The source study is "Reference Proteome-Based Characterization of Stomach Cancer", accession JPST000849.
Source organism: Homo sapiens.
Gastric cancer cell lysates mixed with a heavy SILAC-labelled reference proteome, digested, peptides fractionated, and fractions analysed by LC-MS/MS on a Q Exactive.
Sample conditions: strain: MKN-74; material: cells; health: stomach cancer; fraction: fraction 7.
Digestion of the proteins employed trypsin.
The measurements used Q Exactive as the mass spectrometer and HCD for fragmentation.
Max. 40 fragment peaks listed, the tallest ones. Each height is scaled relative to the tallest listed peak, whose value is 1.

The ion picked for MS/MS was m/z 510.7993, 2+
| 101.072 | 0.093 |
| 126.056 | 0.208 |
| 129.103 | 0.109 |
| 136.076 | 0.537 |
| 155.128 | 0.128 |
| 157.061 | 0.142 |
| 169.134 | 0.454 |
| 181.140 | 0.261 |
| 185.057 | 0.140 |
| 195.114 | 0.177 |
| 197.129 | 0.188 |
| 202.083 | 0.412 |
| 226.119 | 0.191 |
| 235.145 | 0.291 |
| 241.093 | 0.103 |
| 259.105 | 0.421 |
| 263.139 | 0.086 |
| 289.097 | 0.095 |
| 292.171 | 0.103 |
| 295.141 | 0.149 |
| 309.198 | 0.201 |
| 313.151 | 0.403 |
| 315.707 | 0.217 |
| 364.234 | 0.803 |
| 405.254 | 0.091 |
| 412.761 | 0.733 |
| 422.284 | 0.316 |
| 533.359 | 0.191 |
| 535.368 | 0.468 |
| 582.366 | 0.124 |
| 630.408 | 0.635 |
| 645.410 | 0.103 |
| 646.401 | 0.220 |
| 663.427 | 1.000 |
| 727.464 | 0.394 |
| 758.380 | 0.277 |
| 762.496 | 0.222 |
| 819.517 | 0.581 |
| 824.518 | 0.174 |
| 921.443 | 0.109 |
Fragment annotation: 181.14: y1 +R(+6.02), 309.20: y2 +Q, 422.28: y3 +L, 535.37: y4 +L, 663.43: y5 +Q, 762.50: y6 +V, 819.52: y7 +G, 202.08: b2 +SN, 259.11: b3 +G, 292.17: y2-NH3, 405.25: y3-NH3, 646.40: y5-NH3, 185.06: b2-NH3, 241.09: b3-H2O, 101.07: imm(Q)
First choice: SNGVQLLQR(+6.02), 99%
PTMs: a heavy SILAC label on R9 | Chemical formula: C36[13C]6H75N15O14 | Precursor error: +2.1 ppm | Intensity explained: 40% | Cleavages seen: 7 of 8 | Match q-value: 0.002 | Protein: Protein unc-45 homolog A (UNC45A, Q9H3U1) | Position in protein: 194-202 | Taxon: Homo sapiens | Observed mass: 1019.584 Da | Residues whose order the peaks leave open: S1-N2